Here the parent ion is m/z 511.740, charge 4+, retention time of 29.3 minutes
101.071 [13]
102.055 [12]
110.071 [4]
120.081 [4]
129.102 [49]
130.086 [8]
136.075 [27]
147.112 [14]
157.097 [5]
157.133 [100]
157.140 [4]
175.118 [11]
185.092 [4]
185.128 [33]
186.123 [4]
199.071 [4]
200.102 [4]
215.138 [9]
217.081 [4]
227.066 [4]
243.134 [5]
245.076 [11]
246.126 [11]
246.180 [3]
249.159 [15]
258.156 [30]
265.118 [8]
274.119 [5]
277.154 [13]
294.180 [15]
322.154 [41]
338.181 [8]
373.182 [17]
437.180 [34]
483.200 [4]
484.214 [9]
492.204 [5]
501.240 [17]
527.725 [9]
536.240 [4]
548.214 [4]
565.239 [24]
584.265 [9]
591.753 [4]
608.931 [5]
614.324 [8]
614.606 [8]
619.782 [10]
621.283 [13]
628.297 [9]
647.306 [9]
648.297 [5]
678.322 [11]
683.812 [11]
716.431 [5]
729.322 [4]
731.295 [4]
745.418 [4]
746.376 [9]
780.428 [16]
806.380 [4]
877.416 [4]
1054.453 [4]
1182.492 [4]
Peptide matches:
1) ALEDETKNHEAQIQDM[Oxidation]R (high)
Modified residues: oxidation on M16
Formula: C82H134N26O33S
Monoisotopic mass: 2042.9327 Da
Matched intensity: 52%
Cleavages seen: 8 of 16
From protein: Myosin-10 (Myh10, Q61879)
Position in protein: 1182-1198
Order taken from the database: A1-L2, E3-E10
Assigned peaks: y_1 175.118; y_2 322.154; y_3 437.180; y_4 565.239; y_5 678.322; y_6 806.380; y_7 877.416; b_2 185.128; b_10++ 584.265; b_11++ 619.782; b_12++ 683.812; y_2-CH4SO 258.156; y_3-CH4SO 373.182; y_4-CH4SO 501.240; y_4-NH3 548.214; y_4-H2O++ 274.119; y_5-CH4SO 614.324; a_2 157.133; immonium Q 101.071; immonium E 102.055; immonium H 110.071

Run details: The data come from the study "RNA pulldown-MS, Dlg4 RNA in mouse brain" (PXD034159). The sample was sourced from Mus musculus. The enzyme used for digestion was trypsin. The spectra were recorded on Q Exactive HF.